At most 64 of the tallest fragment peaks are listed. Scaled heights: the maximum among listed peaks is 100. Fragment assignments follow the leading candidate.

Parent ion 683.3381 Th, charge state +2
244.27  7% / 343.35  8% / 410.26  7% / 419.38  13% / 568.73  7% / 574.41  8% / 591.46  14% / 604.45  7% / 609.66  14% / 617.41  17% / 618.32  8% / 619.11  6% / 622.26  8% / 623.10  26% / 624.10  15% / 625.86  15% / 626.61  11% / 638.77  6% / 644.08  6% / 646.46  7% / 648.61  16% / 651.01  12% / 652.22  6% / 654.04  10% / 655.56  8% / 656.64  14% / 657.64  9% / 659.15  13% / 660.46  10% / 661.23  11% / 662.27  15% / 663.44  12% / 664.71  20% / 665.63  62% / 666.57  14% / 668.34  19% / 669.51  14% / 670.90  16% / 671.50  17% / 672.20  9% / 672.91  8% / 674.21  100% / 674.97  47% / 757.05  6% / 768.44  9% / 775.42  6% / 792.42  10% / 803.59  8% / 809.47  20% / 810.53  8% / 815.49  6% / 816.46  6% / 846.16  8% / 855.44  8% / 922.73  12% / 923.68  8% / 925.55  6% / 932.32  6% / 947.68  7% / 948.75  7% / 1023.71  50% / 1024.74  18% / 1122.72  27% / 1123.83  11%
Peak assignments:
* 419.38 = y4
* 591.46 = y6
* 809.47 = y7
* 922.73 = y8
* 1023.71 = y9
* 1122.72 = y10
* 244.27 = b2
* 343.35 = b3
* 775.42 = b6
* 947.68 = b8
* 574.41 = y6-NH3
* 792.42 = y7-NH3
* 815.49 = b7-NH3
* 674.21 = parent-H2O²⁺
* 810.53 = y7 isotope
* 923.68 = y8 isotope
* 1024.74 = y9 isotope
* 1123.83 = y10 isotope
Potential peptides:
1. DKVTIW[Dioxidation]GDGNTK 90%
Modified residues: dioxidation on W6
Molecular formula: C58H92N16O22
Theoretical neutral mass: 1364.6572 Da
Precursor mass error: +3.2 ppm
Matched intensity: 36%
Bond coverage: 6 of 11

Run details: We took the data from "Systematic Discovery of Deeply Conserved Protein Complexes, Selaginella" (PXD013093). Derived from Selaginella moellendorffii. Recorded for this sample: run type: fraction series; material: green tissue; extract: native protein extract, size exclusion chromatography; fraction: SEC fraction 26. Cleavage enzyme: trypsin. Note that the instrument was Orbitrap Fusion Lumos. Expect fragment mass errors of up to 0.5 m/z.